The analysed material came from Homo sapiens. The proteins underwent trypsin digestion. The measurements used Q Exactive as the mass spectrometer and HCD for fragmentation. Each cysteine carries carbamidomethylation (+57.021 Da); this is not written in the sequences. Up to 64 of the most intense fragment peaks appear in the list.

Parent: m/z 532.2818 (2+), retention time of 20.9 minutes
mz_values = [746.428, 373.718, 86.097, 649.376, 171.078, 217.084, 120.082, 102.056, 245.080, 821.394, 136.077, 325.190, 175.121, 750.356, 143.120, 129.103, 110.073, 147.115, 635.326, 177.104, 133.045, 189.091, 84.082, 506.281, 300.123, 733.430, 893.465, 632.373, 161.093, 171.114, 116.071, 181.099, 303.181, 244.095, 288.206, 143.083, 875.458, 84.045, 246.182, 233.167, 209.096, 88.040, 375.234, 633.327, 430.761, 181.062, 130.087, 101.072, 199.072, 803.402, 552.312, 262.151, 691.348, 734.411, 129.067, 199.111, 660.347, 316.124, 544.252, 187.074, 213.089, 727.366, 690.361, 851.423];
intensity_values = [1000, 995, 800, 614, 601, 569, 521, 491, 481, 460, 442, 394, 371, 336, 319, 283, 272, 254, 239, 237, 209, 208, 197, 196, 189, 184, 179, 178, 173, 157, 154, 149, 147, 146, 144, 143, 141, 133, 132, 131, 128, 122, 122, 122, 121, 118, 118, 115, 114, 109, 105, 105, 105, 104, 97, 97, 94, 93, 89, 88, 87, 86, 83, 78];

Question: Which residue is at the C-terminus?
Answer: The residue is arginine (R).

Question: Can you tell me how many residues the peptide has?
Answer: 9 residues in total.

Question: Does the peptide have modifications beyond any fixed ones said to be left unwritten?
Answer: Modifications to report: none.

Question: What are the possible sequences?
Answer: STEPPTYLR (99%)

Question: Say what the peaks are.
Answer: {"175.12": "y1+", "288.21": "y2+", "649.38": "y5+", "325.19": "y5++", "746.43": "y6+", "373.72": "y6++", "189.09": "b2+", "171.08": "b2-H2O+", "300.12": "b3-H2O+", "161.09": "a2+", "84.05": "E-H2O immonium", "86.10": "L/I immonium", "102.06": "E immonium", "136.08": "Y immonium"}

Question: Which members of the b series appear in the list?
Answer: b2.

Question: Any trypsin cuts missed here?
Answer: No missed cleavages.